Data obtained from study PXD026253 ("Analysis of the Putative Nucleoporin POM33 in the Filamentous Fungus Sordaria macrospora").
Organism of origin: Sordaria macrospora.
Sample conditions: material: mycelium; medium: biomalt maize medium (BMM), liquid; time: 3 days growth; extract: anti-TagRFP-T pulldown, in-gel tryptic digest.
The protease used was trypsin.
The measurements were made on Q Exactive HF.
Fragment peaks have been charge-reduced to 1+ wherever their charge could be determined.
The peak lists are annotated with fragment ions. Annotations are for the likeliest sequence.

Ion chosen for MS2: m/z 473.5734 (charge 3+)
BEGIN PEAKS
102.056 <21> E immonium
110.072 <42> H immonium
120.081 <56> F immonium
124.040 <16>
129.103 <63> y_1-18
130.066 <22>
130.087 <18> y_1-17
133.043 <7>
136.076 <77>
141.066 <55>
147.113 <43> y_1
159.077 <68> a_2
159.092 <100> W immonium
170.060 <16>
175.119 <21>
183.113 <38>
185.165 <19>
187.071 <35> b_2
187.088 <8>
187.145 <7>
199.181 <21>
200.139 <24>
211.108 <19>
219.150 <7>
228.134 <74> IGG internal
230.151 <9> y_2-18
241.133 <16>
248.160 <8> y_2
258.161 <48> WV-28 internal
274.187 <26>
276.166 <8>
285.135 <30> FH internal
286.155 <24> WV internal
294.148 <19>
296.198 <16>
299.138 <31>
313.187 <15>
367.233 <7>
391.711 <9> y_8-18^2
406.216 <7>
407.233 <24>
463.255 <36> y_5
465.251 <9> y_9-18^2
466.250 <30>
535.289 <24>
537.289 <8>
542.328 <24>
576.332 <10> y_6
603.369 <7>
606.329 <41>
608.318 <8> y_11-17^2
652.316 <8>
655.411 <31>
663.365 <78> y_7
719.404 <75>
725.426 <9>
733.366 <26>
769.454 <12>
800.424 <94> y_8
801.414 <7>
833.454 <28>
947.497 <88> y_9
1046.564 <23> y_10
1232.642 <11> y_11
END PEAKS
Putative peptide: GEWVFHSIGGTTK (0.99)
PTMs: none
Precursor mass error: -0.5 ppm
Explained intensity: 54%
Bond coverage: 9 of 12
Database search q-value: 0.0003
Source protein: Biotin carboxylase (SMACR_09567, A0A8S8ZG96)
Taxon: Sordaria macrospora
Observed mass: 1417.698 Da